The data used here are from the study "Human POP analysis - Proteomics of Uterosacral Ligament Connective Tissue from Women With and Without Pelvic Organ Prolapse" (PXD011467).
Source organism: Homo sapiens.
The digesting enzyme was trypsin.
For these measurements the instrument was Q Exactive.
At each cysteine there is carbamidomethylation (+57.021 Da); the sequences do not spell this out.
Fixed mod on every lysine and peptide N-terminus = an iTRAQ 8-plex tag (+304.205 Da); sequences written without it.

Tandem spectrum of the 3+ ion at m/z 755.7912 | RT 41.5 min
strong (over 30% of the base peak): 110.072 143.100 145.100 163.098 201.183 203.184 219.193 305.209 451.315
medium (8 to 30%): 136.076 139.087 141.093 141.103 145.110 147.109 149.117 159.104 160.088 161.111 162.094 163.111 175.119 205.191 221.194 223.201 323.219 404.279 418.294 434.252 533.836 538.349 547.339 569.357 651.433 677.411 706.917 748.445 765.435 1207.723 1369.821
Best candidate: TKVEAFQTTISK
Confidence: fairly confident, 90%
Modified residues: only the fixed ones
Elemental formula: C81[13C]21H173N24[15N]3O29
Bonds covered: 6 of 11
Source protein: Proteasome activator complex subunit 2 (PSME2, Q9UL46)
Location: 155-166
Order not fixed by the main ion series: T1-E4, F6-Q7
Identified fragments:
- y1, 451.315
- y2, 538.349
- y3, 651.433
- b4++, 533.836
- b5++, 569.357
- b7++, 706.917
- b8-H2O++, 748.445
- whole tag, 305.209